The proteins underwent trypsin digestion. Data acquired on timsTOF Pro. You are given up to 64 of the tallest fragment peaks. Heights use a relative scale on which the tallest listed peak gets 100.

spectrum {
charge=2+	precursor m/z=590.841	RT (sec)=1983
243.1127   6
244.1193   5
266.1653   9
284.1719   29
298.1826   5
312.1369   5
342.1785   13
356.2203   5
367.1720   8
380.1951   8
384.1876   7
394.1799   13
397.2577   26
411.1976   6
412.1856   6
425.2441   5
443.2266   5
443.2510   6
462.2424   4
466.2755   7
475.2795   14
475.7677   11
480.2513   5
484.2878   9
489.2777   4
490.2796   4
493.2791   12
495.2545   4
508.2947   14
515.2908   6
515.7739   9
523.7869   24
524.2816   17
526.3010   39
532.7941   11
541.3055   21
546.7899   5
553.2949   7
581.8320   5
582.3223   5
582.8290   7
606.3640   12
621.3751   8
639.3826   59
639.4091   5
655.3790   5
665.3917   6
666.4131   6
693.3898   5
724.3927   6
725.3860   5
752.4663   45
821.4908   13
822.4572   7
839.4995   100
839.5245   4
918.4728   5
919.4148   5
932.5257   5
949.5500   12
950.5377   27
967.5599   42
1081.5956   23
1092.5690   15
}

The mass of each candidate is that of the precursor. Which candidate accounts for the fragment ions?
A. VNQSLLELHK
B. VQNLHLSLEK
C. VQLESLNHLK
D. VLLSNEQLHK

It is A, VNQSLLELHK. Compare the matched b and y ions: 12 for A, 4 for B, 3 for C and 4 for D.

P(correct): 99%
Ions assigned: 284.1719 is y2; 342.1785 is b3; 356.2203 is int. LLE; 380.1951 is int. ELH; 397.2577 is y3; 411.1976 is b4-H2O; 412.1856 is b4-NH3; 443.2266 is int. NQSL; 443.2510 is int. SLLE; 475.2795 is y8-H2O++; 475.7677 is y8-NH3++; 484.2878 is y8++; 493.2791 is int. LELH; 508.2947 is y4-H2O; 524.2816 is b5-H2O; 526.3010 is y4; 532.7941 is y9-NH3++; 541.3055 is y9++; 581.8320 is precursor-H2O++; 582.3223 is precursor-NH3++; 582.8290 is precursor-NH3++ 13C; 621.3751 is y5-H2O; 639.3826 is y5; 655.3790 is b6; 752.4663 is y6; 821.4908 is y7-H2O; 839.4995 is y7; 949.5500 is y8-H2O; 950.5377 is y8-NH3; 967.5599 is y8; 1081.5956 is y9